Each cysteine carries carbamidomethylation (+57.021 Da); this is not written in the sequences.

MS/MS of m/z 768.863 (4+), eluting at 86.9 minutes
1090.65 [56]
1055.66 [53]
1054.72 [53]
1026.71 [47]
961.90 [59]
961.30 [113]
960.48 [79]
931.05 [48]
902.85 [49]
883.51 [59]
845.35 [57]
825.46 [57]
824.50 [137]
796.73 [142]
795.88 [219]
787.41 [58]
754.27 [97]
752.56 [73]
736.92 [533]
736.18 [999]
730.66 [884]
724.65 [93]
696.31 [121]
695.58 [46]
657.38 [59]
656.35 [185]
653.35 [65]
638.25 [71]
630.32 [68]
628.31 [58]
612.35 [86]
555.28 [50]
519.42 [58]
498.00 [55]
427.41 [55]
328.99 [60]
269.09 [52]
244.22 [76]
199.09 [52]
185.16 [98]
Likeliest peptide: S[Phospho]RESITPNGMDDVSISNVEHPRPTEPK (50%); or SRES[Phospho]ITPNGMDDVSISNVEHPRPTEPK (30%); or SRESIT[Phospho]PNGMDDVSISNVEHPRPTEPK (20%)
These differ only in where the modification sits.
Source protein: Adenylate cyclase (CYR1, P08678)
Assigned peaks, taking the likeliest candidate: y2+ (244.22) | b6-H3PO4++ (328.99) | b5-H3PO4+ (555.28) | b5+ (653.35) | b6-H3PO4+ (656.35) | b6-H3PO4+ isotope (657.38) | y12++ (696.31) | b14-H3PO4++ or b6-H2O+ (736.18) | y13++ (752.56) | b6+ (754.27) | y14++ (795.88) | y7+ (824.50) | y7+ isotope (825.46) | y17++ (960.48) | y19++ (1054.72) | b10-H3PO4+ (1055.66) | y9+ (1090.65)

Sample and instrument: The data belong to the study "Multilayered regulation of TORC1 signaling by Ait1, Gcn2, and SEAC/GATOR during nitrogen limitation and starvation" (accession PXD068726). Species: Saccharomyces cerevisiae. Proteolysis was carried out with trypsin. Note that the instrument was Orbitrap Fusion Lumos. Low-resolution MS/MS; allow 0.5 m/z on fragment masses.